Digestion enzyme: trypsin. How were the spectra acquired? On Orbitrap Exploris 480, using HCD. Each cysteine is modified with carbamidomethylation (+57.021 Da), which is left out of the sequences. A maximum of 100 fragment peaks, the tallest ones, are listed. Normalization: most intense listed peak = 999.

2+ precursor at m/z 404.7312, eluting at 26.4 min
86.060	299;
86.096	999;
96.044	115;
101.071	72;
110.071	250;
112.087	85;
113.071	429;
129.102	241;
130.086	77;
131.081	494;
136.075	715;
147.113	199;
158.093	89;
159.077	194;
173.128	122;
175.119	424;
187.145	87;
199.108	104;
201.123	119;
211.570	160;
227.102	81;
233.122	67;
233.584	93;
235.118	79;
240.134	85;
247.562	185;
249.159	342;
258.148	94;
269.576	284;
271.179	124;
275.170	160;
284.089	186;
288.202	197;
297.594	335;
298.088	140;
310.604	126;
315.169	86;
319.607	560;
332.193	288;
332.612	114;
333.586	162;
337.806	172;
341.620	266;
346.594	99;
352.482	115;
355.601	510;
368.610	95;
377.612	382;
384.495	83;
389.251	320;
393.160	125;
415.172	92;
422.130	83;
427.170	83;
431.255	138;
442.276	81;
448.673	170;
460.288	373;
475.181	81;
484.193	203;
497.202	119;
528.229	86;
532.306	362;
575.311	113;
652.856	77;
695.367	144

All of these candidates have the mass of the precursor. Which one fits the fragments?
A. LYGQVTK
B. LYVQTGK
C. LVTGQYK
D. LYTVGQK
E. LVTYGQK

D
In terms of matched b and y ions, the counts are 3 for A, 3 for B, 2 for C, 6 for D and 4 for E.

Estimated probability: 99%
Peak labels: 86.096 = Imm-L/I, 101.071 = Imm-Q, 129.102 = y1-H2O+, 130.086 = y1-NH3+, 136.075 = Imm-Y, 147.113 = y1+, 249.159 = a2+, 258.148 = y2-NH3+, 275.170 = y2+, 315.169 = y3-NH3+, 332.193 = y3+, 431.255 = y4+, 532.306 = y5+, 695.367 = y6+